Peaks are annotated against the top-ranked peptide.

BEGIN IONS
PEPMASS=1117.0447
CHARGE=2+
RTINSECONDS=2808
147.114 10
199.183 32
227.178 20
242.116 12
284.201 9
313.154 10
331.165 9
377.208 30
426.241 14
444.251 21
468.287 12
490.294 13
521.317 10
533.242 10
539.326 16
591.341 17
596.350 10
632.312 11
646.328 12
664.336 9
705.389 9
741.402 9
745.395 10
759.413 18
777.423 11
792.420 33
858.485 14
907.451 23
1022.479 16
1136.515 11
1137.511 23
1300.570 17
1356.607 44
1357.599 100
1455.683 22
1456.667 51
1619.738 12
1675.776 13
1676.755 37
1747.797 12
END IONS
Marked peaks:
  147.11 y1+
  377.21 y3+
  490.29 y4+
  591.34 y5+
  705.39 y6+
  792.42 y7+
  907.45 y8+
  1022.48 y9+
  1137.51 y10+
  1300.57 y11+
  1357.60 y12+
  1456.67 y13+
  1619.74 y14+
  1676.76 y15+
  1747.80 y16+
  227.18 b2+
  284.20 b3+
  777.42 b8+
  468.29 b5-H2O+
  539.33 b6-H2O+
  596.35 b7-H2O+
  759.41 b8-H2O+
  858.49 b9-H2O+
  199.18 a2+
  331.17 internal-GTTA
First choice: LIGTTAGYVGYDDN[+0.9840]SNTLTEK (99%)
Modifications: deamidation on N14; Elemental formula: C96H149N23O38; Error: +14.1 ppm; Share of listed intensity explained: 72%; Cleavages seen: 17 of 20; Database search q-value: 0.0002; Measured neutral mass: 2232.075 Da; Residues the ladder does not order: T19-E20

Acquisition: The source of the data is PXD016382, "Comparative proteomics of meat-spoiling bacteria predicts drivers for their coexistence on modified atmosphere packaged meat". The sample: material: bacterial cells; medium: meat simulation medium; time: exponential growth phase. The proteins underwent trypsin digestion. MS2 spectra: HCD, acquired on Q Exactive HF-X.